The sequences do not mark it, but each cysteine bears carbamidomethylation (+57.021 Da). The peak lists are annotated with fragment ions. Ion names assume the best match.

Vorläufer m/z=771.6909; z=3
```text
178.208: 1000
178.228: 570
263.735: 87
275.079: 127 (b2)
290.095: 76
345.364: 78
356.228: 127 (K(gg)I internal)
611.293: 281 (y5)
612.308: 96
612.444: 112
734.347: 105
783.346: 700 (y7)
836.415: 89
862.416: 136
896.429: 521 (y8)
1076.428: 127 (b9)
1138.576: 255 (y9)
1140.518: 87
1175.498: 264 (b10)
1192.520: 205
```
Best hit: NCMVAHDFTVK(gg)IGDFGMTR
Est. probability: 0.90
Precursor error: +0.4 ppm
Intensity explained: 48%
Organism: Homo sapiens
Residues whose order the peaks leave open: N1-C2, M3-T9, G13-D14, F15-R19

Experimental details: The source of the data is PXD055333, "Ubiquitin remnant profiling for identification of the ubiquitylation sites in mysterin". Organism of origin: Homo sapiens. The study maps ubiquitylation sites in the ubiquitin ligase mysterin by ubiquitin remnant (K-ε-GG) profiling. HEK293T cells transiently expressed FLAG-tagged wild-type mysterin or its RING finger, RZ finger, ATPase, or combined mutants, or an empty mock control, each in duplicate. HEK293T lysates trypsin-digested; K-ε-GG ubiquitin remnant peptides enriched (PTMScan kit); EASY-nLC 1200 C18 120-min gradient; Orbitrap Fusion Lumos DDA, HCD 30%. Recorded for this sample: strain: HEK293T; material: cells; genotype: mysterin RING finger mutant (H4014N) overexpression; extract: K-ε-GG ubiquitin remnant peptide enrichment. Protein digestion was performed with trypsin. Instrument: Orbitrap Fusion Lumos (fragmentation by HCD).